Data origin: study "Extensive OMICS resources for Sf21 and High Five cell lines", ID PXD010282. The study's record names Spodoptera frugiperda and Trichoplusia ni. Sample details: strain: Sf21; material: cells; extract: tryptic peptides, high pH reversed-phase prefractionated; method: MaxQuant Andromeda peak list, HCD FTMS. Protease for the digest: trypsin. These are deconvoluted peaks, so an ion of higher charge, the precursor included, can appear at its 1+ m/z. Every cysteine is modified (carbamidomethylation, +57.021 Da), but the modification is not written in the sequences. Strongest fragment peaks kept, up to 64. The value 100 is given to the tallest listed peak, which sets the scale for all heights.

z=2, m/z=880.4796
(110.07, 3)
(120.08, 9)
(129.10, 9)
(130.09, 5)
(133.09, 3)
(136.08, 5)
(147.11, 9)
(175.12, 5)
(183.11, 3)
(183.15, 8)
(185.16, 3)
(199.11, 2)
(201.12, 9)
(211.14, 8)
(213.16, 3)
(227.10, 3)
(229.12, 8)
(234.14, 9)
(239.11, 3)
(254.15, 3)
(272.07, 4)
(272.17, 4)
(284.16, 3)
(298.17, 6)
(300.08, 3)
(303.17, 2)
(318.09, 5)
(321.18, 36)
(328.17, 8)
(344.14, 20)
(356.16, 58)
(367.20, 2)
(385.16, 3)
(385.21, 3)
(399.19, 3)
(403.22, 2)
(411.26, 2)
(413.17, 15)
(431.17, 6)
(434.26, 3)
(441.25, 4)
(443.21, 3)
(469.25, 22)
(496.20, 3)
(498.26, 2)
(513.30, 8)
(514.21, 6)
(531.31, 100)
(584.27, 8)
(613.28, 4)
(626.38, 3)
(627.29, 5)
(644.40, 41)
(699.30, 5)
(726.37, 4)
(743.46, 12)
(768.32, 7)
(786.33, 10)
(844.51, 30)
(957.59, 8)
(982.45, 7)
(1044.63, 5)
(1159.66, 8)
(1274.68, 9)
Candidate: CLVLDDSLTVLPISSK (0.99)
Molecular formula: C77H134N18O26S
Theoretical neutral mass: 1758.9437 Da
Precursor mass error: +0.5 ppm
Explained intensity: 63%
Cleavages seen: 12 of 15
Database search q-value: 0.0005
Precursor neutral mass: 1758.945 Da
Order not fixed by the main ion series: C1-L4
Explained peaks: y1-H2O (129.10); y1-NH3 (130.09); y1 (147.11); int(SL-H2O) (183.11); int(LP-CO) (183.15); int(LV-CO) (185.16); int(SL) (201.12); int(LP) (211.14); int(LV) (213.16); int(LD) (229.12); y2 (234.14); int(PIS) (298.17); int(DDS-H2O) (300.08); y3-H2O (303.17); int(DDS) (318.09); y3 (321.18); int(LDD) (344.14); int(PISS) (385.21); int(TVLP) (411.26); int(LDDS) (431.17); y4 (434.26); int(VLDD) (443.21); y5-H2O (513.30); y5 (531.31); y6-H2O (626.38); y6 (644.40); y7 (743.46); y8 (844.51); y9 (957.59); y10 (1044.63); y11 (1159.66); y12 (1274.68)